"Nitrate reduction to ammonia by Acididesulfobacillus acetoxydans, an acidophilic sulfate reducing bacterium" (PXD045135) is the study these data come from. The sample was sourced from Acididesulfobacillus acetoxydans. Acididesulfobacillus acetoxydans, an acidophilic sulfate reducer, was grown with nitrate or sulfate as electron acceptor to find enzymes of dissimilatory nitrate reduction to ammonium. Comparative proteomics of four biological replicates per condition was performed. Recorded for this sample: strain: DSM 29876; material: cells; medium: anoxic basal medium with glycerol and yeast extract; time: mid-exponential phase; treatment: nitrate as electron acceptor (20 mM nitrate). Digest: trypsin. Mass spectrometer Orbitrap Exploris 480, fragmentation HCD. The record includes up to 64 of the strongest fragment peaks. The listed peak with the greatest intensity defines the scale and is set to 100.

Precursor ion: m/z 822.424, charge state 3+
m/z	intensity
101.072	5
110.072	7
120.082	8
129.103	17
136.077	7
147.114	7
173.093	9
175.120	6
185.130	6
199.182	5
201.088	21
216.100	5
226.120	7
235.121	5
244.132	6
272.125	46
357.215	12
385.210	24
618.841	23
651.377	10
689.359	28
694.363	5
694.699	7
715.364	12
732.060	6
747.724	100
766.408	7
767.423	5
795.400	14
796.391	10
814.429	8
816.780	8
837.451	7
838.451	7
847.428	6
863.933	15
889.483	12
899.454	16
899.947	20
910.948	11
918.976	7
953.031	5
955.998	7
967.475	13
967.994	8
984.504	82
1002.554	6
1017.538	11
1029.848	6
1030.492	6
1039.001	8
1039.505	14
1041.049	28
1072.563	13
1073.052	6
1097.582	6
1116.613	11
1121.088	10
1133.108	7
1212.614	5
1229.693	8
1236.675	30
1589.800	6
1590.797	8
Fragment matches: 147.114 is y1 +K, 689.359 is y11++, 1589.800 is y13 +PD, 795.400 is y13++, 863.933 is y14++ +H, 899.454 is y15++ +A, 955.998 is y16++ +I, 984.504 is y17++ +G, 1041.049 is y18++ +I, 1097.582 is y19++ +L, 732.060 is y19+++, 1133.108 is y20++ +A, 201.088 is b2 +AE, 272.125 is b3 +A, 385.210 is b4 +L, 129.103 is y1-H2O, 1212.614 is y10-H2O, 173.093 is a2, 244.132 is a3, 357.215 is a4, 185.130 is AL internal, 235.121 is HP internal, 101.072 is imm(Q), 110.072 is imm(H), 120.082 is imm(F), 1590.797 is y13 iso1
Sequence: AEALIGIAHPDFRDELIQEAEK (0.90)
Explained intensity: 47%
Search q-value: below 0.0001
Protein: Probable butyrate:acetyl-CoA coenzyme A-transferase (DEACI_2849, A0A8S0WH28)
Protein positions: 413-434
Protein's organism: Acididesulfobacillus acetoxydans
Order taken from the database: A1-E2, P10-D11, F12-E21
Further peaks fit a co-eluting peptide: KGDFLGATVQVIPHITNEIKER/3 at m/z 822.45, with 175.120 is y1, 889.483 is b9, 1116.613 is b11, 1229.693 is b12, 1236.675 is y10